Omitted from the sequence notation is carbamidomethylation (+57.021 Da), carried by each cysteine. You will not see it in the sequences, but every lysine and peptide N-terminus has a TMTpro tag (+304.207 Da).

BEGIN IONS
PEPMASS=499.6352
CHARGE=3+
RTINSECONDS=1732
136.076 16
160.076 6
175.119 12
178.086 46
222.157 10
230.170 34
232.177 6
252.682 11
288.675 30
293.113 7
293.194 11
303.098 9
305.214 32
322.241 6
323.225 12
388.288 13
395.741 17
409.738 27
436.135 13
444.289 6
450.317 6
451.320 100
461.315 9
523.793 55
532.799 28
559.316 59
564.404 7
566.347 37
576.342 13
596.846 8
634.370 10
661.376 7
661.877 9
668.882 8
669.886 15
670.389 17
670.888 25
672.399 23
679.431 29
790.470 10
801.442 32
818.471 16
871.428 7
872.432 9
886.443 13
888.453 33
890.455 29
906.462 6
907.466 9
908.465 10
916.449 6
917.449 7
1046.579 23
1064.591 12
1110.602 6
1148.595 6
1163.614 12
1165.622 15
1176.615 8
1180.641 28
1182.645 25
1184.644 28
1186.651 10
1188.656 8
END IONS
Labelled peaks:
* 451.32 = y1
* 566.35 = y2
* 679.43 = y3
* 461.32 = b1
* 576.34 = b2
* 288.68 = b2(2+)
* 818.47 = b4
* 409.74 = b4(2+)
* 1046.58 = b6
* 523.79 = b6(2+)
* 790.47 = y4-H2O
* 559.32 = b2-NH3
* 672.40 = b3-NH3
* 801.44 = b4-NH3
* 305.21 = whole tag
Best hit: RDLELDK
Chance of being right: 0.98
Modifications: only the fixed ones; Chemical formula: C53[13C]14H115N13[15N]4O20; Error: -1.2 ppm; Matched intensity: 43%; Protein: Protein phosphatase 1B (Ppm1b, P35815); Location: 308-314; Stretches of unproven order: L3-E4

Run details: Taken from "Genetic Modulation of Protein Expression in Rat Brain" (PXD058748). Species sampled: Rattus norvegicus. The sample: material: whole brain. The enzyme used for digestion was trypsin. Run on Orbitrap Fusion, fragmented with HCD.